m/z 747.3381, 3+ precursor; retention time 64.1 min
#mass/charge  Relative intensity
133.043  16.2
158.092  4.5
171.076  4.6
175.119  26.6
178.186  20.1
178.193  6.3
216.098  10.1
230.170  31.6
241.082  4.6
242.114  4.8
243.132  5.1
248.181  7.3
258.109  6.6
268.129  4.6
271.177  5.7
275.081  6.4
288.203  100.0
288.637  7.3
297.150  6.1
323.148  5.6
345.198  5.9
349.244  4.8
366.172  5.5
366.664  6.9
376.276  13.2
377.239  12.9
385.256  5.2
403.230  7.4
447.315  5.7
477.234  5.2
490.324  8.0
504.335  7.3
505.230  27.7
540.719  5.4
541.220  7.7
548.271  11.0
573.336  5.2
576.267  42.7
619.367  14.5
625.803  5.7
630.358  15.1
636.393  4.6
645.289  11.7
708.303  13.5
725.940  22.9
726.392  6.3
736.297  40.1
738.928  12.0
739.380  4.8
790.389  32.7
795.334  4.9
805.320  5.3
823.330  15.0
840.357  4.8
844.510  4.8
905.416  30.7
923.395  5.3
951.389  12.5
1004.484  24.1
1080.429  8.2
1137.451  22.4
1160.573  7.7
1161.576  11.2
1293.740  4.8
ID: [TMT6plex]-DC[Carbamidomethyl]AC[Carbamidomethyl]SQEGVVDC[Carbamidomethyl]GGIDLR (99%)
Mods: a TMT 6/10/11-plex tag on the N-terminus, carbamidomethylation on C2, carbamidomethylation on C4 and carbamidomethylation on C12
Elemental formula: C85[13C]4H147N26[15N]O34S3
Theoretical neutral mass: 2238.9870 Da
Precursor mass error: +2.4 ppm
Protein match: Podocan (PODN, Q7Z5L7)
Protein positions: 71-88
Organism: Homo sapiens
Order not shown by the fragments: G14-I15
Peak labels: 133.043 Imm-C(cam) | 158.092 y1-NH3 | 175.119 y1 | 216.098 internal SQ | 230.170 tag ion | 258.109 internal QE | 271.177 y2-NH3 | 275.081 internal C[Carbamidomethyl]GG | 288.203 y2 | 345.198 b1 | 403.230 y3 | 477.234 a2 | 505.230 b2 | 548.271 a3 | 573.336 y5 | 576.267 b3 | 630.358 y6 | 708.303 a4 | 736.297 b4 | 790.389 y7 | 795.334 a5 | 805.320 b5-H2O | 823.330 b5 | 905.416 y8 | 923.395 a6 | 951.389 b6 | 1004.484 y9 | 1080.429 b7 | 1137.451 b8 | 1160.573 y11

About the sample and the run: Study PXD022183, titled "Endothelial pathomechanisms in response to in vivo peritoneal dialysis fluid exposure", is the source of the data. The sample material stems from Homo sapiens. The proteins underwent trypsin digestion. Peptides were fragmented with HCD and the spectra were recorded on Q Exactive.